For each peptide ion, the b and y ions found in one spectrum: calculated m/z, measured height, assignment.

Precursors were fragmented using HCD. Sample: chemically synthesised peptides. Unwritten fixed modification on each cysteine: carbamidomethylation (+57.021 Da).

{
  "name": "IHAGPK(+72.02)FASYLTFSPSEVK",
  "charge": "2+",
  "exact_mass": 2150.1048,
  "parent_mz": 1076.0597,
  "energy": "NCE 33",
  "masses": [251.150, 322.187, 559.309, 646.341, 894.457, 1257.636, 1257.663, 1328.673, 147.113, 246.181, 379.209, 1007.541, 793.409, 1475.742, 1829.932, 676.378, 1900.969, 1772.911, 1019.518, 1170.604, 1144.579, 823.446, 1592.811, 1505.779, 981.515, 462.256, 886.959, 375.224, 1358.710, 491.261],
  "heights": [100, 61, 57, 36, 30, 27, 27, 22, 18, 18, 18, 14, 14, 14, 13, 13, 13, 12, 10, 10, 10, 8, 8, 6, 6, 6, 5, 4, 3, 3],
  "label": ["b2", "b3", "y5", "y6", "y8", "y11", "b11", "y12", "y1", "y2", "b4", "y9", "y7", "y13", "y16", "b6", "y17", "y15", "y18^2", "y10", "b10", "b7", "b14", "b13", "b9", "y4", "y15^2", "y3", "b12", "b9^2"]
}

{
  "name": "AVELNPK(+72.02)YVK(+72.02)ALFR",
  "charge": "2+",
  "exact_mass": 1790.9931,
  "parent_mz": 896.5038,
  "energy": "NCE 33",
  "masses": [1265.725, 1379.768, 968.556, 633.366, 300.155, 171.113, 805.493, 706.425, 1168.672, 506.309, 1492.852, 322.187, 175.119, 413.239, 435.271, 1621.895, 527.282, 584.840, 690.388, 987.515, 824.451, 624.335, 1086.583],
  "heights": [100, 29, 26, 25, 24, 24, 13, 11, 8, 8, 5, 5, 4, 4, 3, 2, 2, 1, 1, 1, 1, 1, 1],
  "label": ["y9", "y10", "y7", "y9^2", "b3", "b2", "y6", "y5", "y8", "y4", "y11", "y2", "y1", "b4", "y3", "y12", "b5", "y8^2", "y10^2", "b8", "b7", "b6", "b9"]
}

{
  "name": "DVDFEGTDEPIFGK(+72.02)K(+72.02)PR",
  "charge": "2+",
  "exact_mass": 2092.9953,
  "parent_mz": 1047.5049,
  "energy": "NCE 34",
  "masses": [1086.631, 330.130, 1488.769, 729.425, 876.494, 272.172, 1215.673, 1330.700, 215.103, 472.288, 175.119, 1617.812, 1431.748, 989.578, 672.404, 477.198, 606.241, 1008.379, 1218.516, 543.819],
  "heights": [100, 44, 37, 37, 31, 27, 27, 25, 22, 18, 15, 10, 9, 6, 6, 5, 5, 1, 1, 1],
  "label": ["y8", "b3", "y12", "y5", "y6", "y2", "y9", "y10", "b2", "y3", "y1", "y13", "y11", "y7", "y4", "b4", "b5", "b9", "b11", "y8^2"]
}

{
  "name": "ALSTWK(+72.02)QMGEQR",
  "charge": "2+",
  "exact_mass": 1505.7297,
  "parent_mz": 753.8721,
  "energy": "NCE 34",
  "masses": [948.457, 748.341, 1134.536, 1322.616, 620.282, 489.242, 185.128, 303.178, 1235.584, 175.119, 272.160, 432.220, 567.772, 474.732, 373.208, 759.404, 618.296, 1332.625, 887.462],
  "heights": [100, 82, 59, 45, 42, 41, 30, 28, 26, 12, 8, 6, 5, 4, 1, 1, 1, 1, 1],
  "label": ["y7", "y6", "y8", "y10", "y5", "y4", "b2", "y2", "y9", "y1", "b3", "y3", "y8^2", "y7^2", "b4", "b6", "y9^2", "b11", "b7"]
}

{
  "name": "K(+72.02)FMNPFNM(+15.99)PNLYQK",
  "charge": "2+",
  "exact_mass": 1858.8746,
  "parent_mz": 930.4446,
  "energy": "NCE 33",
  "masses": [762.414, 348.192, 1267.614, 479.232, 438.235, 909.450, 147.113, 275.171, 1023.493, 634.311, 593.275, 1381.657, 830.387, 551.319, 1170.561, 1512.697, 837.396, 665.362],
  "heights": [100, 94, 65, 60, 32, 18, 17, 16, 16, 14, 14, 11, 11, 9, 9, 7, 6, 5],
  "label": ["y6", "b2", "y10", "b3", "y3", "y7", "y1", "y2", "y8", "y10^2", "b4", "y11", "y13^2", "y4", "y9", "y12", "b6", "y5"]
}

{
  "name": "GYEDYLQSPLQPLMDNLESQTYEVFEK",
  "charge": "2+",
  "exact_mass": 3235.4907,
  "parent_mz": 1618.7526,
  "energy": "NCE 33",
  "masses": [423.224, 465.162, 1130.536, 628.225, 221.092, 522.292, 814.398, 741.309, 147.113, 915.446, 651.335, 1259.579, 1942.910, 276.155, 350.135, 956.400, 1486.706, 869.368],
  "heights": [100, 76, 74, 72, 67, 65, 60, 59, 56, 45, 43, 41, 33, 30, 28, 27, 20, 18],
  "label": ["y3", "b4", "y9", "b5", "b2", "y4", "y6", "b6", "y1", "y7", "y5", "y10", "y16", "y2", "b3", "b8", "y12", "b7"]
}

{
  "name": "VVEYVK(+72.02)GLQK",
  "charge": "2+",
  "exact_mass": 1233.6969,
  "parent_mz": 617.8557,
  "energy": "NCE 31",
  "masses": [199.144, 1036.567, 645.393, 907.525, 445.277, 744.461, 147.113, 328.187, 491.250, 275.171, 1135.636, 323.200, 388.255, 372.734, 454.266, 590.318, 790.435],
  "heights": [100, 79, 62, 62, 46, 35, 32, 29, 19, 17, 11, 9, 9, 8, 4, 4, 1],
  "label": ["b2", "y8", "y5", "y7", "y4", "y6", "y1", "b3", "b4", "y2", "y9", "y5^2", "y3", "y6^2", "y7^2", "b5", "b6"]
}

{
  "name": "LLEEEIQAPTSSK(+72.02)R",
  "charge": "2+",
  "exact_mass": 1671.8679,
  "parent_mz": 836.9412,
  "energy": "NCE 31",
  "masses": [747.400, 818.437, 946.495, 227.175, 1059.579, 614.303, 356.218, 485.261, 1188.622, 175.119, 1317.664, 1446.707, 549.299, 727.387, 462.267, 650.347, 375.235, 926.483, 855.446, 659.336, 780.399, 473.751, 1124.583, 1211.615],
  "heights": [100, 55, 53, 35, 31, 17, 12, 12, 10, 9, 9, 8, 7, 6, 5, 3, 3, 3, 2, 1, 1, 1, 1, 1],
  "label": ["y6", "y7", "y8", "b2", "y9", "b5", "b3", "b4", "y10", "y1", "y11", "y12", "y4", "b6", "y3", "y5", "y2", "b8", "b7", "y11^2", "y13^2", "y8^2", "b10", "b11"]
}

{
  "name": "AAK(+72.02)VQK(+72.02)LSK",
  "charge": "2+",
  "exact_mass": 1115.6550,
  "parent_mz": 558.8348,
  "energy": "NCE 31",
  "masses": [343.198, 774.472, 234.145, 675.404, 147.113, 974.588, 143.081, 547.345, 487.798, 347.229, 442.266, 523.316, 570.325, 883.525, 1045.625, 338.205, 970.557, 385.724],
  "heights": [100, 70, 47, 47, 46, 34, 29, 22, 20, 12, 12, 8, 3, 1, 1, 1, 1, 1],
  "label": ["b3", "y6", "y2", "y5", "y1", "y7", "b2", "y4", "y7^2", "y3", "b4", "y8^2", "b5", "b7", "y8", "y5^2", "b8", "b6^2"]
}

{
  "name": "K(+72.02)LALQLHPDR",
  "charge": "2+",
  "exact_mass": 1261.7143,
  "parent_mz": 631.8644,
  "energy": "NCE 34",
  "masses": [949.521, 387.199, 385.245, 524.258, 878.484, 175.119, 765.400, 314.207, 637.342, 1062.605, 475.264, 876.530, 626.387, 498.329, 739.471, 531.806, 439.746, 383.204, 290.146, 1088.610],
  "heights": [100, 69, 62, 41, 39, 38, 35, 32, 31, 23, 10, 8, 6, 5, 5, 4, 4, 3, 3, 1],
  "label": ["y8", "y3", "b3", "y4", "y7", "y1", "y6", "b2", "y5", "y9", "y8^2", "b7", "b5", "b4", "b6", "y9^2", "y7^2", "y6^2", "y2", "b9"]
}

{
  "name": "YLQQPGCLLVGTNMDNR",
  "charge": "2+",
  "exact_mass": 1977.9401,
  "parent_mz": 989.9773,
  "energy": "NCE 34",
  "masses": [1446.683, 807.341, 289.162, 906.410, 405.213, 1019.494, 277.155, 1132.578, 1349.630, 175.119, 649.272, 1574.741, 1575.766, 750.320, 533.272, 1292.609, 404.189, 535.229, 723.845, 1702.800, 1172.613, 960.461, 1073.545, 847.377],
  "heights": [100, 45, 38, 30, 23, 19, 17, 11, 11, 8, 7, 6, 5, 5, 5, 5, 3, 3, 3, 1, 1, 1, 1, 1],
  "label": ["y13", "y7", "y2", "y8", "b3", "y9", "b2", "y10", "y12", "y1", "y5", "y14", "b14", "y6", "b4", "y11", "y3", "y4", "y13^2", "y15", "b10", "b8", "b9", "b7"]
}